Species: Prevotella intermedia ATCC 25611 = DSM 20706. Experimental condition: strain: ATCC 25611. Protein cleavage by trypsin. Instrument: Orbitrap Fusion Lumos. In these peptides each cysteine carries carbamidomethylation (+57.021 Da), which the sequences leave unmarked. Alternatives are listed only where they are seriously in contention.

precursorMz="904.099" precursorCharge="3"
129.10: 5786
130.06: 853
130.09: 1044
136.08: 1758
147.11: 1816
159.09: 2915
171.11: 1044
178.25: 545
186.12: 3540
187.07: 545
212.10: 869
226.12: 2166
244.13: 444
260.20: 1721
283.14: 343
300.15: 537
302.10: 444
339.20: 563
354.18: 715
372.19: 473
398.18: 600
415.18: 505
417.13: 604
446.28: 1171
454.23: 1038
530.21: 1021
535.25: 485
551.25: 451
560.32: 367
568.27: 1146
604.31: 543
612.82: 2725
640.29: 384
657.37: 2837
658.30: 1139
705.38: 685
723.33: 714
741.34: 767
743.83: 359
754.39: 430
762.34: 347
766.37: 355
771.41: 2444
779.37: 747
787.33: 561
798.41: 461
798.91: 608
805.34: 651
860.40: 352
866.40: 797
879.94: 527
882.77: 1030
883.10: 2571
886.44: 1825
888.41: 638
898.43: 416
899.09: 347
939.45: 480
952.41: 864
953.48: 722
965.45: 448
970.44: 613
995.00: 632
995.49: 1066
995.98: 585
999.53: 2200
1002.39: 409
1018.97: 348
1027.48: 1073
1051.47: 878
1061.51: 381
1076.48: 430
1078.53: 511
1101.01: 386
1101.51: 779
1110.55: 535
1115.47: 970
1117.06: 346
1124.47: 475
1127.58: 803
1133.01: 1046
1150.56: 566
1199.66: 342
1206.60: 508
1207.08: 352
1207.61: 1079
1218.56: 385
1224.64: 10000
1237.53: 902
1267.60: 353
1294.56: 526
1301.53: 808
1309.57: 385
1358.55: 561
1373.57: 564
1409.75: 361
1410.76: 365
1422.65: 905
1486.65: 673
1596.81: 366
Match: IGEDDKM[Oxidation]FYGEGKPQLDNPNWLK (secure)
Mods: oxidation on M7
Bond coverage: 21 of 22
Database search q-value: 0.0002
Measured neutral mass: 2709.275 Da
Peptide ends: one end was not made by the enzyme
Fragment ions: 129.10 -> y1-H2O; 130.09 -> y1-NH3; 136.08 -> immonium Y; 147.11 -> y1; 159.09 -> immonium W; 171.11 -> b2; 186.12 -> internal GK; 187.07 -> internal GE; 212.10 -> internal NP; 226.12 -> internal PQ; 244.13 -> internal DK; 260.20 -> y2; 300.15 -> b3; 302.10 -> internal GED; 339.20 -> internal PQL; 372.19 -> internal GEGK; 398.18 -> internal PNW; 415.18 -> b4; 417.13 -> internal GEDD; 446.28 -> y3; 454.23 -> internal PQLD; 530.21 -> b5; 560.32 -> y4; 568.27 -> internal PQLDN; 604.31 -> y10-NH3++; 612.82 -> y10++; 640.29 -> b6-H2O; 657.37 -> y5; 658.30 -> b6; 705.38 -> y12++; 741.34 -> b7-CH4SO; 743.83 -> b13++; 754.39 -> y6-NH3; 771.41 -> y6; 787.33 -> b7-H2O; 798.41 -> y14++; 798.91 -> y14++ 13C; 805.34 -> b7; 866.40 -> y22+++; 879.94 -> y15++; 882.77 -> prec-CH4SO+++; 883.10 -> prec-CH4SO+++ 13C; 886.44 -> y7; 888.41 -> b8-CH4SO; 898.43 -> prec-NH3+++; 952.41 -> b8; 953.48 -> y16++; 970.44 -> b17++; 999.53 -> y8; 1051.47 -> b9-CH4SO; 1110.55 -> y9-NH3; 1115.47 -> b9; 1127.58 -> y9; 1133.01 -> b20++; 1207.61 -> y10-NH3; 1224.64 -> y10; 1237.53 -> b11-CH4SO; 1294.56 -> b12-CH4SO; 1301.53 -> b11; 1358.55 -> b12; 1409.75 -> y12; 1410.76 -> y12 13C; 1422.65 -> b13-CH4SO; 1486.65 -> b13